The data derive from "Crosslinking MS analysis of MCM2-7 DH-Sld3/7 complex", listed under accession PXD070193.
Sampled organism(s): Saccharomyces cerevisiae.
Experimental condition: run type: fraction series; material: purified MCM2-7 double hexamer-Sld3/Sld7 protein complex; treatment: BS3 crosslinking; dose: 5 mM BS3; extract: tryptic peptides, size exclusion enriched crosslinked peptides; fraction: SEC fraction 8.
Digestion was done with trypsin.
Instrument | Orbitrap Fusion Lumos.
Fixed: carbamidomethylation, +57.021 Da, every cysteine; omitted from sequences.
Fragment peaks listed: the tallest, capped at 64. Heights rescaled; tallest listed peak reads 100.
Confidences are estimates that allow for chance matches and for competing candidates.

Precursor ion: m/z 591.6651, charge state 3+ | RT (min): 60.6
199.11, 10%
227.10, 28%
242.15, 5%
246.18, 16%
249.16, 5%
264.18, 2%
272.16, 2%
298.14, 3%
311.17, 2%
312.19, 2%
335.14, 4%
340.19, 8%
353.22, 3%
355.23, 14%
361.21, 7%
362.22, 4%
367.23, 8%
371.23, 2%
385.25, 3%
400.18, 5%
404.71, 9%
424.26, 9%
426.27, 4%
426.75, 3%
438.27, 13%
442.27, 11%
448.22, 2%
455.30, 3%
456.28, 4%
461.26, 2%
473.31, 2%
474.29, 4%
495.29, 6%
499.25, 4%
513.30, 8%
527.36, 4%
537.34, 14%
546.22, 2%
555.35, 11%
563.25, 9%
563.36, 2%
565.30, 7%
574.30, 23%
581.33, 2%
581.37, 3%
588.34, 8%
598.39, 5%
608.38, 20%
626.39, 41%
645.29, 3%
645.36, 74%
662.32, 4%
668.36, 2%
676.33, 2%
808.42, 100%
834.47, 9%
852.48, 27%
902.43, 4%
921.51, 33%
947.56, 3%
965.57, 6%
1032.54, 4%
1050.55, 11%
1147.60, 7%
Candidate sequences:
1) [+42.0106]-LAKSIAPEIYGNLDVK (50%)
2) LAK[+42.0106]SIAPEIYGNLDVK (35%)
Localization is not certain.
Organism: Saccharomyces cerevisiae | Observed mass: 1771.973 Da
Peak identities (best match): {"int(PE-CO)": 199.11, "int(PE)": 227.10, "y2": 246.18, "int(SIA)": 272.16, "int(APE)": 298.14, "int(YGN)": 335.14, "int(PEI)": 340.19, "b7-H2O++": 353.22, "b3": 355.23, "y3": 361.21, "b7++": 362.22, "int(GNLD)": 400.18, "y7++": 404.71, "b4-H2O": 424.26, "b8++": 426.75, "b4": 442.27, "int(IYGN)": 448.22, "y4-H2O": 456.28, "y8++": 461.26, "y4": 474.29, "a5": 527.36, "b5-H2O": 537.34, "b5": 555.35, "y10-H2O++": 565.30, "y10++": 574.30, "y5": 588.34, "a6": 598.39, "b6-H2O": 608.38, "b6": 626.39, "y6": 645.36, "y7": 808.42, "b8-H2O": 834.47, "b8": 852.48, "y8": 921.51, "b9-H2O": 947.56, "b9": 965.57, "y9-H2O": 1032.54, "y9": 1050.55, "y10": 1147.60}